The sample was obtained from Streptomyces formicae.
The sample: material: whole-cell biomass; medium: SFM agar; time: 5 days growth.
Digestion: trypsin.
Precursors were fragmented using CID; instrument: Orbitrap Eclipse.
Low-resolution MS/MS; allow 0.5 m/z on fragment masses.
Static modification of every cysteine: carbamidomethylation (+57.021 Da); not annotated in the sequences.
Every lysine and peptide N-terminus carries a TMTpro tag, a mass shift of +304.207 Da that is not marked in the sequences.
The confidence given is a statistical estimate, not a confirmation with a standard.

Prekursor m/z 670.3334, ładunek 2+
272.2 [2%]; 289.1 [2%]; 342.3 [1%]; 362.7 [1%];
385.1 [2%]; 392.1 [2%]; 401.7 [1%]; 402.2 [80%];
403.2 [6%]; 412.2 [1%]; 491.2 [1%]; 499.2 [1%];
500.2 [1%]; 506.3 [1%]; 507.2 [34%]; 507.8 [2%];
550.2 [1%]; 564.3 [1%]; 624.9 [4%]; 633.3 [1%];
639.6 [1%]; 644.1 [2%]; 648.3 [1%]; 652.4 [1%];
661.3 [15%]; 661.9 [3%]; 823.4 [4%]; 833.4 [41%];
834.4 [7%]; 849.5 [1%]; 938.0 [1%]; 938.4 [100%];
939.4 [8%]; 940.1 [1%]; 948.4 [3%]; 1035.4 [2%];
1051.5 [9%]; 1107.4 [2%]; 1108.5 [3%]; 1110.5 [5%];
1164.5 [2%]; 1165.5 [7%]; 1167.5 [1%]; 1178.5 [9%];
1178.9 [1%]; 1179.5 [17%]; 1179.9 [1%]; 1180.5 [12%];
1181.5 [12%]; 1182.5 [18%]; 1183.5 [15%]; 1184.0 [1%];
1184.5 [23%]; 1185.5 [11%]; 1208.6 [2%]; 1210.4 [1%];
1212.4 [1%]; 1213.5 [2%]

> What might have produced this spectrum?
SDGCVDIGGR
Confidence in the match: confident, 99%
Could also be: none

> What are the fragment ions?
m/z 289.1: y3
m/z 385.1: y4-NH3
m/z 392.1: b1
m/z 402.2: y4
m/z 403.2: y4 M+1
m/z 507.2: b2
m/z 661.3: p-H2O 2+
m/z 823.4: b5
m/z 833.4: y8
m/z 834.4: y8 M+1
m/z 938.4: b6
m/z 939.4: b6 M+1
m/z 948.4: y9
m/z 1051.5: b7
m/z 1108.5: b8
m/z 1165.5: b9